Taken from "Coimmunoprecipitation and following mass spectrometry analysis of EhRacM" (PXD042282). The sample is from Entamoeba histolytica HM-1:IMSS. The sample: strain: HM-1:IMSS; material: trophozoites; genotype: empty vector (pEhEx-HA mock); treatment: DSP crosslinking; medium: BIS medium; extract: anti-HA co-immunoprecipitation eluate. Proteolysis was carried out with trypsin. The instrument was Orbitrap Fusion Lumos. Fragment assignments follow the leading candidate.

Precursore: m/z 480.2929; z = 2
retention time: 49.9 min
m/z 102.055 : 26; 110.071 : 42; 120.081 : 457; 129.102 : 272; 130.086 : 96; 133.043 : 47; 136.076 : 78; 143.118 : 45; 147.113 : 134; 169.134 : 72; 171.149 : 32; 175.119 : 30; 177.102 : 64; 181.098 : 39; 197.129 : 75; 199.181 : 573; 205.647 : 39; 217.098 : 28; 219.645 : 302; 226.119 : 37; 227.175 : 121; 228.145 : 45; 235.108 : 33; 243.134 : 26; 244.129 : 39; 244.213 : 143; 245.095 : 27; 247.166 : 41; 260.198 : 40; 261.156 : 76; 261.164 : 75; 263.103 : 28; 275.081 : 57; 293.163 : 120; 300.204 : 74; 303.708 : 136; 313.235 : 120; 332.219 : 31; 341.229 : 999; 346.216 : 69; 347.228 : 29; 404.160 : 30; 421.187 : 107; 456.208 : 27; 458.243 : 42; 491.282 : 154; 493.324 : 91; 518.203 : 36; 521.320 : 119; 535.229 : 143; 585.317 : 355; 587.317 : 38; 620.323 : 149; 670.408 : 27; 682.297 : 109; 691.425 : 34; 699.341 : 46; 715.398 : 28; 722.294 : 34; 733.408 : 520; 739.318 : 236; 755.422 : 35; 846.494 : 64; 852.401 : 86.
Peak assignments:
  147.11 y1 +K
  260.20 y2 +I
  347.23 y3 +S
  491.28 y5 +GS
  620.32 y6 +E
  733.41 y7 +L
  846.49 y8 +I
  227.18 b2 +LI
  129.10 y1-H2O
  130.09 y1-NH3
  715.40 y7-H2O
  199.18 a2
  102.06 imm. E
Potential peptides:
1. LILEGSSIK, 0.99
Modifications: none | Explained intensity: 30% | Cleavages seen: 7 of 8 | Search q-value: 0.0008 | Protein: Serine-threonine-isoleucine rich protein (EHI_098510, C4LXD1) | Location: 819-827 | Observed mass: 958.571 Da | Residues the ladder does not order: G5-S6